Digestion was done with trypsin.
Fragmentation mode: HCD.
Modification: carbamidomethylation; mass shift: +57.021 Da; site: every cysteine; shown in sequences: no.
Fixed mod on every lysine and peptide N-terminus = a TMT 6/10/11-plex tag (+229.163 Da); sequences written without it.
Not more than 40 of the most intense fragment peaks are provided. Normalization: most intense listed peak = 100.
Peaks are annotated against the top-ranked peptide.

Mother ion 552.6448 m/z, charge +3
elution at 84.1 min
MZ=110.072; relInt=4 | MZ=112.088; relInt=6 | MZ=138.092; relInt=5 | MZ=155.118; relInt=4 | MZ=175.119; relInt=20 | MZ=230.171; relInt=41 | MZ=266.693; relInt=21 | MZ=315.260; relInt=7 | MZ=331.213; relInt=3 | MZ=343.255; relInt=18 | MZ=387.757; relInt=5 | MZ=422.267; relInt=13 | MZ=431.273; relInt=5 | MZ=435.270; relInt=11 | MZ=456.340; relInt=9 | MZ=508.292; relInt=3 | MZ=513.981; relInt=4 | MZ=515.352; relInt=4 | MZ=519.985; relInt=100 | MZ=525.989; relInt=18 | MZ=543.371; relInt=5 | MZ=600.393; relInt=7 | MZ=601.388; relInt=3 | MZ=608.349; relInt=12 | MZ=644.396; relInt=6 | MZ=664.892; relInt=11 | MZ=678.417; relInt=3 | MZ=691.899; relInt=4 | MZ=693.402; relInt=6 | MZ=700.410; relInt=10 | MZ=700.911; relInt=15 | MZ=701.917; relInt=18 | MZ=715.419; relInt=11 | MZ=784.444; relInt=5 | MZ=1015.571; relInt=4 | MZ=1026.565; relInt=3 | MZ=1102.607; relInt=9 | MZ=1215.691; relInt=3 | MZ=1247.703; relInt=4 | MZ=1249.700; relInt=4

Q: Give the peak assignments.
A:
112.088  immonium R-NH3
175.119  y1
230.171  cleaved tag
266.693  y2²⁺
315.260  a1
331.213  y3²⁺
343.255  b1
387.757  y4²⁺
422.267  y5-H3PO4²⁺
456.340  b2
508.292  y7-H3PO4²⁺
515.352  y2-NH3
519.985  prec-H3PO4³⁺
543.371  b3
600.393  b4
608.349  y9-H3PO4²⁺
644.396  y3-NH3
715.419  b5
784.444  b6-H3PO4
1015.571  y7-H3PO4
1026.565  b8-H3PO4
1102.607  y8-H3PO4
1215.691  y9-H3PO4

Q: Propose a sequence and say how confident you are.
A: LLSGDS(ph)IEKR
Assignment confidence: firm, 99%